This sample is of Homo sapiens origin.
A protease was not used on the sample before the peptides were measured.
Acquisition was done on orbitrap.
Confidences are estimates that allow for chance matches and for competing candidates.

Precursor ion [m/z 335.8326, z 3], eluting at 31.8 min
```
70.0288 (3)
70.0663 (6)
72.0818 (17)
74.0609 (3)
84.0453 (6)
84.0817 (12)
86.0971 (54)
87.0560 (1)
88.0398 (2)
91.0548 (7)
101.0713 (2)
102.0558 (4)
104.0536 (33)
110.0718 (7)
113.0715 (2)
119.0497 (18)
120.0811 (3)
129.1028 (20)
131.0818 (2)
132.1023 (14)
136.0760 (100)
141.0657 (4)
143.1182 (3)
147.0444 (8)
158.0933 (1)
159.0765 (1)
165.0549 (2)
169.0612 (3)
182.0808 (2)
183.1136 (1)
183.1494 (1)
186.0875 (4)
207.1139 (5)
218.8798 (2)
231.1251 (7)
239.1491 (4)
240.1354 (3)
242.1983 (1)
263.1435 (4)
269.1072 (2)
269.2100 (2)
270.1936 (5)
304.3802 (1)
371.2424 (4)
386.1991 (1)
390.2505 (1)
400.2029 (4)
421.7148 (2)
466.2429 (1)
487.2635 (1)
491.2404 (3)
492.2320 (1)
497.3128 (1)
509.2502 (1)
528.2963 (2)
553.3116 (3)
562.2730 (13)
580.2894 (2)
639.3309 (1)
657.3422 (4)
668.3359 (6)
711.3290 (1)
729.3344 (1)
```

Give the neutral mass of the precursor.
Result 1004.476 Da; calc: (m/z − 1.00728) × 3.

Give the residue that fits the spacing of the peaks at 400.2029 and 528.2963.
Spacing 128.0934 -> lysine (K), residue mass 128.0950.

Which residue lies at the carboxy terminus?
That is leucine or isoleucine (L/I).

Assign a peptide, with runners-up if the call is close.
YANEKHML, 99%

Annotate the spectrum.
132.1023 (y1 +L), 263.1435 (y2 +M), 400.2029 (y3 +H), 528.2963 (y4 +K), 657.3422 (y5 +E), 386.1991 (y6^2 +N), 421.7148 (y7^2 +A), 639.3309 (y5-18), 207.1139 (a2), 158.0933 (internal-AN-28), 186.0875 (internal-AN), 269.1072 (internal-HM), 509.2502 (internal-NEKH), 84.0453 (immonium E-18), 84.0817 (immonium K-17), 86.0971 (immonium L/I), 87.0560 (immonium N), 102.0558 (immonium E), 104.0536 (immonium M), 110.0718 (immonium H), 136.0760 (immonium Y)

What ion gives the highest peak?
m/z 136.0760 is immonium Y: the immonium ion of tyrosine.